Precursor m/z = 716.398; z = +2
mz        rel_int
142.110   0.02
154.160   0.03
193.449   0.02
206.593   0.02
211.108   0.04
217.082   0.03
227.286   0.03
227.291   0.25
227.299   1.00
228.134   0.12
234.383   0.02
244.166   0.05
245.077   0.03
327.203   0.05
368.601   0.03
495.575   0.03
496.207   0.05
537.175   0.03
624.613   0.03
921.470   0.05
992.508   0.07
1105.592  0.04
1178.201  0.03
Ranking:
- VQVLAAQLLSDM(ox)K, 0.90
Theoretical neutral mass: 1430.7803 Da
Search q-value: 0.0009
Protein: MTOR-associated protein MEAK7 (MEAK7, Q6P9B6)
Location: 162-174
Organism: Homo sapiens
Peak assignments: b2-NH3 (211.108), b2 (228.134), b3 (327.203), y4 (496.207), y8 (921.470), y9 (992.508), y10 (1105.592)

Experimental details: Sample species: Homo sapiens. Protein digestion was performed with trypsin. Setup: Orbitrap Exploris 480, HCD.